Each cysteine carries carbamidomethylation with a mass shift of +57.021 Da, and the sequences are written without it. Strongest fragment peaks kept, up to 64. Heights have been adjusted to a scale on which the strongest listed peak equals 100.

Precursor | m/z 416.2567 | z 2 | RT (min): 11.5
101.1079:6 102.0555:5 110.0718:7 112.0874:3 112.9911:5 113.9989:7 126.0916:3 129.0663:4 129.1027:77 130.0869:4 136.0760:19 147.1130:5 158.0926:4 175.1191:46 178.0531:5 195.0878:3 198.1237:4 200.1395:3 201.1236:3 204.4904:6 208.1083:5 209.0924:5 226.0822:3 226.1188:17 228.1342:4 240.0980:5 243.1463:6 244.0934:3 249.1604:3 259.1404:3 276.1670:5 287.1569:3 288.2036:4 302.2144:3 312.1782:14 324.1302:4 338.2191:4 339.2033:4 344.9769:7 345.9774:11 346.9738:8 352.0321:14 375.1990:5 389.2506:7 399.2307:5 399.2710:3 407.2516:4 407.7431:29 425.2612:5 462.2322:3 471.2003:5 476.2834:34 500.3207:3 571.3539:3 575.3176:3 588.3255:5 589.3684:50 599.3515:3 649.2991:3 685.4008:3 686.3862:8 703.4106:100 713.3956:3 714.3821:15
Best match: KNLSLTR
Confidence: high
Formula: C35H66N12O11
Share of listed intensity explained: 53%
Backbone bonds with an ion: 6 of 6
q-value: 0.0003
From protein: Negative elongation factor A (NELFA, Q9H3P2)
Taxon: Homo sapiens
Measured neutral mass: 830.499 Da
Residues whose order the peaks leave open: none
Ions assigned: {"a1": 101.1079, "imm. R-NH3": 112.0874, "y1-NH3": 158.0926, "y1": 175.1191, "internal-NL-CO": 200.1395, "internal-LS": 201.1236, "b2-NH3": 226.1188, "internal-NL": 228.1342, "b2": 243.1463, "y2-NH3": 259.1404, "y2": 276.1670, "b3-H2O": 338.2191, "b3-NH3": 339.2033, "y3": 389.2506, "parent-H2O^2": 407.2516, "parent-NH3^2": 407.7431, "y4": 476.2834, "y5-H2O": 571.3539, "y5": 589.3684, "y6-H2O": 685.4008, "y6-NH3": 686.3862, "y6": 703.4106}

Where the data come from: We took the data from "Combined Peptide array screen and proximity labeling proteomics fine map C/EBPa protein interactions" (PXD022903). The specimen is from Homo sapiens. Experimental condition: strain: NB4; material: cells; extract: neutravidin pulldown of biotinylated proteins; method: BioID, label-free DDA, Q Exactive HF-X. Digestion was done with trypsin. Peptides were fragmented with HCD.